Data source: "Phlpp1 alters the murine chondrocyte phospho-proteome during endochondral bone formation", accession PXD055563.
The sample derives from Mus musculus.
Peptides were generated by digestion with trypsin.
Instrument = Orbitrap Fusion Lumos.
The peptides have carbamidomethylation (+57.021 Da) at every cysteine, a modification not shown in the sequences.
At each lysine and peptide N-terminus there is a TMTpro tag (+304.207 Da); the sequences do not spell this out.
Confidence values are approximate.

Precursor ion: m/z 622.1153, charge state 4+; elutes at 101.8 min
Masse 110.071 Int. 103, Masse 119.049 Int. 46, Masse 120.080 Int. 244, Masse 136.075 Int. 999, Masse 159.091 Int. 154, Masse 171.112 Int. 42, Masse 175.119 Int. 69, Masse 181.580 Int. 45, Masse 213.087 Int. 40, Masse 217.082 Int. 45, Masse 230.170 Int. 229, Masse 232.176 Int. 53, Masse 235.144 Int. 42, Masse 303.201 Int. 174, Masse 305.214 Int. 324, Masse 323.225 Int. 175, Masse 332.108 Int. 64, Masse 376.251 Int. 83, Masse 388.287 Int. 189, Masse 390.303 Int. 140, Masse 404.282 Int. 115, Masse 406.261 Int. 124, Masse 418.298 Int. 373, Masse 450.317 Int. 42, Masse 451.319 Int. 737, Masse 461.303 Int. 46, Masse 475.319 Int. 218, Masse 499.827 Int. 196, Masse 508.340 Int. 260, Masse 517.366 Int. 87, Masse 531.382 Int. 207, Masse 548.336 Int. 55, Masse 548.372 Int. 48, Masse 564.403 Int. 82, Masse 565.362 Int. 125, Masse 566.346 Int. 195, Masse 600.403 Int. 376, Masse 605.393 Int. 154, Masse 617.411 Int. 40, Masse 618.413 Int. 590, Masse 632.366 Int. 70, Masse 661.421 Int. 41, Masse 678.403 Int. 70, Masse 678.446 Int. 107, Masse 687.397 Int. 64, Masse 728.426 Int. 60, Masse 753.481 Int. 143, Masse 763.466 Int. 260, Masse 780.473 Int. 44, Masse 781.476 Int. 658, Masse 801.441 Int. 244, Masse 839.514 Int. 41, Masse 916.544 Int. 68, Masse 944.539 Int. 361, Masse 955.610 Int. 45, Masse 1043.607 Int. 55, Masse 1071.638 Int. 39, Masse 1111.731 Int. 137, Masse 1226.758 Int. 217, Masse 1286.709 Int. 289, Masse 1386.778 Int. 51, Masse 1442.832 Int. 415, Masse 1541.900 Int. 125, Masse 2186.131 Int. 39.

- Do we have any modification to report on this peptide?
  No reportable modification.

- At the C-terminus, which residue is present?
  It is lysine (K).

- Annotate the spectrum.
  136.075 [imm(Y)]; 217.082 [SE internal]; 305.214 [intact tag]; 332.108 [SED internal]; 390.303 [a1]; 418.298 [b1]; 451.319 [y1]; 499.827 [y3²⁺]; 531.382 [b2]; 548.336 [y2-H2O]; 566.346 [y2]; 600.403 [b3-H2O]; 618.413 [b3]; 661.421 [DLK internal]; 678.403 [y6²⁺]; 753.481 [a4]; 763.466 [b4-H2O]; 781.476 [b4]; 916.544 [a5]; 944.539 [b5]; 1043.607 [b6]; 1111.731 [y4]; 1226.758 [y5]; 1442.832 [y7]; 1541.900 [y8]

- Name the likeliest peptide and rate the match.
  IISYYVSEDLKDK
P(correct): 99%
Runners-up: none

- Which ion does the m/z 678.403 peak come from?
  The peak at m/z 678.403 is the ion y6²⁺, which here means the last 6 residues (EDLKDK), charge 2+.